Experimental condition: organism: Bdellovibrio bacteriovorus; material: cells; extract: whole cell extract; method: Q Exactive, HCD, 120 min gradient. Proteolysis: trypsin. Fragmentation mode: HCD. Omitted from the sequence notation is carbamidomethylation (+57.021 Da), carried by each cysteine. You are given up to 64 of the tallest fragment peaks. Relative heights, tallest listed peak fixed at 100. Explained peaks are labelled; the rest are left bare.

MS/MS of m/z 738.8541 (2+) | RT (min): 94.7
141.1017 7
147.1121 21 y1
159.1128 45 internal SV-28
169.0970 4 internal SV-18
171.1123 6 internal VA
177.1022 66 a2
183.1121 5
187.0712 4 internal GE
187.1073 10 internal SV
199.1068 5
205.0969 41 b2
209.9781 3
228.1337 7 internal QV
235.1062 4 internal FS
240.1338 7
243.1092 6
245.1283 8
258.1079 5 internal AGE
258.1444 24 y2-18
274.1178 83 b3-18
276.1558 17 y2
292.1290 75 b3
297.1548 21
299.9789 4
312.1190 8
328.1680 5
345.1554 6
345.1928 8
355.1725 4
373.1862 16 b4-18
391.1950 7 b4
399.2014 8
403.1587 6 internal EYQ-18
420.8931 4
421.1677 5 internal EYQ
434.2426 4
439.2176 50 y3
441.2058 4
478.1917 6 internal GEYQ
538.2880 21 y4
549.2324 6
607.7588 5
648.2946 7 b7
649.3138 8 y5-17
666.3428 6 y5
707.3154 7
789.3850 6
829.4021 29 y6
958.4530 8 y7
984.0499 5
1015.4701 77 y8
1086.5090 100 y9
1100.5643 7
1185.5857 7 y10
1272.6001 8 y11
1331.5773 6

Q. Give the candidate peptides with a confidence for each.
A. GFSVAGEYQVYEK - very strong, 99%

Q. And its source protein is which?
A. Uncharacterized protein (B9G79_06620, A0A1Z3N712, Bdellovibrio bacteriovorus), residues 250 to 262.